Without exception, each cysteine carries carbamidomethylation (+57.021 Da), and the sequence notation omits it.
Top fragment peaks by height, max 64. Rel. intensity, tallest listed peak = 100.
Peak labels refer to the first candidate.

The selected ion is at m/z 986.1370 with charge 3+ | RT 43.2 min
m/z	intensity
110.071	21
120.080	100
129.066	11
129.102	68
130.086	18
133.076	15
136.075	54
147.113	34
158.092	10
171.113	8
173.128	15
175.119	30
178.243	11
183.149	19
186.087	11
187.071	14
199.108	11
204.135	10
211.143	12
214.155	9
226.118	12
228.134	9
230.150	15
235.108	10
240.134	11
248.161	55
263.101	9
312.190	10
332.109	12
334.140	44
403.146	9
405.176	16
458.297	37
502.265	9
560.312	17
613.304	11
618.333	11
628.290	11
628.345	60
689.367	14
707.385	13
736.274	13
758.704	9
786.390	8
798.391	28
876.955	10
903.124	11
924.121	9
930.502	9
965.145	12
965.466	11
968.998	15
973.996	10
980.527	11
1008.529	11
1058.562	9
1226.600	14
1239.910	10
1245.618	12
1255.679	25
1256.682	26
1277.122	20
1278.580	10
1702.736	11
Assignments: {"147.113": "y1+", "248.161": "y2+", "458.297": "y4+", "618.333": "y5+", "689.367": "y6+", "1255.679": "y11+", "628.345": "y11++", "924.121": "y24+++", "187.071": "b2+", "334.140": "b3+", "405.176": "b4+", "736.274": "b7+", "129.102": "y1-H2O+", "130.086": "y1-NH3+", "230.150": "y2-H2O+", "171.113": "internal GI", "183.149": "internal PI-CO", "211.143": "internal PI", "235.108": "internal DF-CO", "263.101": "internal DF", "312.190": "internal PIT", "332.109": "internal TDD", "403.146": "internal ATDD", "120.080": "imm(F)", "136.075": "imm(Y)", "1256.682": "y11+ isotope"}
Plausible peptides:
1) ADFATDDYLKEM[+15.9949]GIDPDRVVACPITK [highly likely, 90%]
Modified residues: oxidation on M12 | Molecular formula: C128H202N32O44S2 | Cleavages seen: 10 of 25 | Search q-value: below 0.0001 | Neutral mass: 2955.389 Da | Order taken from the database: A1-D2, T5-D7, Y8-D15, P16-V20, P23-I24

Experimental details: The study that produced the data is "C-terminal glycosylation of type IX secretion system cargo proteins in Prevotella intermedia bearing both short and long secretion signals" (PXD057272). Species sampled: Prevotella intermedia ATCC 25611 = DSM 20706. Conditions of this sample: strain: ATCC 25611; medium: brain-heart infusion and tryptic soy broth with hemin, vitamin K and cysteine; time: 24 h growth. Proteolytic enzyme: trypsin. Tandem mass spectra were obtained on Orbitrap Fusion Lumos.